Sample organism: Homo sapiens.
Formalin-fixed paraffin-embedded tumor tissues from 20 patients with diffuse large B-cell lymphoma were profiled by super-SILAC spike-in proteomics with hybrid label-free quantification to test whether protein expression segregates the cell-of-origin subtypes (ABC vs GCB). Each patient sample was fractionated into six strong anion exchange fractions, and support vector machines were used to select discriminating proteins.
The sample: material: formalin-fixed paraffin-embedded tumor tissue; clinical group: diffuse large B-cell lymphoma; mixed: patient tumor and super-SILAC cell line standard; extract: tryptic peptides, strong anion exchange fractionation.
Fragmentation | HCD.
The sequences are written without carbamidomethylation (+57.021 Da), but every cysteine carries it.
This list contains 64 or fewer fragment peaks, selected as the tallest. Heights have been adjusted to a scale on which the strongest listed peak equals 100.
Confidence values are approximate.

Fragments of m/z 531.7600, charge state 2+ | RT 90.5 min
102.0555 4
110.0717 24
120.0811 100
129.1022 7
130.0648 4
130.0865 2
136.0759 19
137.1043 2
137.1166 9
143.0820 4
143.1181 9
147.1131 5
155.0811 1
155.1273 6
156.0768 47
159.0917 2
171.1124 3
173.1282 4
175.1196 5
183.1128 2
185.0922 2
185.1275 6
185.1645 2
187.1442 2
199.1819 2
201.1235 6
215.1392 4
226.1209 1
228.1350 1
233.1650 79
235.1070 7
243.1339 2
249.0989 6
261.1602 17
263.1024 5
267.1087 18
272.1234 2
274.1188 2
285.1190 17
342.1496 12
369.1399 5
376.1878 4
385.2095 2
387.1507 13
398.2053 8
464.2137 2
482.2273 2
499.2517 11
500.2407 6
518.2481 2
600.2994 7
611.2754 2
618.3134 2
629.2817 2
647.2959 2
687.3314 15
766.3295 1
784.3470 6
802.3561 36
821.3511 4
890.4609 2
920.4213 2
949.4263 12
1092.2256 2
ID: LFDSTTLEH (confidence 99%)
Modifications: none; Calculated mass: 1061.5029 Da; Precursor error: +2.4 ppm; Source protein: Eukaryotic translation initiation factor 3 subunit I (EIF3I, Q13347); Residues: 214-222; Protein's organism: Homo sapiens; Measured neutral mass: 1061.505 Da; Order not shown by the fragments: none
Fragment ions:
  120.0811 imm F
  233.1650 a2
  156.0768 y1
  802.3561 y7
  110.0717 imm H
  267.1087 y2-H2O
  285.1190 y2
  261.1602 b2
  687.3314 y6
  949.4263 y8
  499.2517 y4
  398.2053 y3
  235.1070 int. FD-CO
  600.2994 y5
  784.3470 y7-H2O
  263.1024 int. FD
  215.1392 int. TL
  376.1878 b3
  102.0555 imm E
  187.1442 int. TL-CO
  243.1339 int. LE